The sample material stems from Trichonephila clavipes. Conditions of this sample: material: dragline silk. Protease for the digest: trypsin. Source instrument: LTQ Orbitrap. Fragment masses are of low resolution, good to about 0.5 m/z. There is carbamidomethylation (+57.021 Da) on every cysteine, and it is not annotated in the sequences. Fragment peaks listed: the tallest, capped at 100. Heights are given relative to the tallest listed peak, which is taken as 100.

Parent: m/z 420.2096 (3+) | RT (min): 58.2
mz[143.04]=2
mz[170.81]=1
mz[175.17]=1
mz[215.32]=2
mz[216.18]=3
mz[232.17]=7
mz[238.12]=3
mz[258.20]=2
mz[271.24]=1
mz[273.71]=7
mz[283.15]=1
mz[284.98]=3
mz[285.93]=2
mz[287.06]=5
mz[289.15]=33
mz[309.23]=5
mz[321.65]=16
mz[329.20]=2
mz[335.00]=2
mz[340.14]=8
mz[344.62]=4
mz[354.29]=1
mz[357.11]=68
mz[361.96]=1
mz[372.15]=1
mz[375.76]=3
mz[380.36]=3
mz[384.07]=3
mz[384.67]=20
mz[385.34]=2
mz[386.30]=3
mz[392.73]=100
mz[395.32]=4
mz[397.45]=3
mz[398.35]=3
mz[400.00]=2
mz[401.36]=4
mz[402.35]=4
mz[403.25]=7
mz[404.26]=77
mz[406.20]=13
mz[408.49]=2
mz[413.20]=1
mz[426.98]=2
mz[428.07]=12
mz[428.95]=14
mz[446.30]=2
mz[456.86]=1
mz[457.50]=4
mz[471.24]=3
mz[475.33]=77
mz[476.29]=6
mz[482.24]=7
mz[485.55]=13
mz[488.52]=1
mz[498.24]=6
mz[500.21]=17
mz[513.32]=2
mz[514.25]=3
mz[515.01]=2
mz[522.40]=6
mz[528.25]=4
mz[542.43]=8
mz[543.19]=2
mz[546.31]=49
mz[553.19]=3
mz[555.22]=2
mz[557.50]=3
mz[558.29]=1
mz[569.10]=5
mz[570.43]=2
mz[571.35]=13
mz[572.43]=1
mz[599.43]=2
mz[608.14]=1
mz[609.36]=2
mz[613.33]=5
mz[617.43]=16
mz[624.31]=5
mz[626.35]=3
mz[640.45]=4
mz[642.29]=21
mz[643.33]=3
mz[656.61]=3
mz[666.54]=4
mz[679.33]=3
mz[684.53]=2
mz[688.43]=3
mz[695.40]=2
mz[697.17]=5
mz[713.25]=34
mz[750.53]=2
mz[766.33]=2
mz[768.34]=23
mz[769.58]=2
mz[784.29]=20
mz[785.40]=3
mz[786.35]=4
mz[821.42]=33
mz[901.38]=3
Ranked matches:
1. SGAAAAAAAAAADGGR: 99%
Chemical formula: C49H83N19O20
Precursor mass error: +0.6 ppm
Measured neutral mass: 1257.607 Da
Residues the ladder does not order: S1-A3, G15-R16
Peak annotations: b3 = 216.18 | y2 = 232.17 | b4 = 287.06 | y3 = 289.15 | b9 2+ = 321.65 | b5-H2O = 340.14 | b10 2+ = 357.11 | y9 2+ = 380.36 | b11 2+ = 392.73 | y4 = 404.26 | b12 2+ = 428.07 | y5 = 475.33 | y5 M+1 = 476.29 | b13 2+ = 485.55 | b7 = 500.21 | y13 2+ = 522.40 | y6 = 546.31 | b8 = 571.35 | b8 M+1 = 572.43 | y7 = 617.43 | b9 = 642.29 | b9 M+1 = 643.33 | y8 = 688.43 | b10 = 713.25 | b11 = 784.29 | b11 M+1 = 785.40 | y11 = 901.38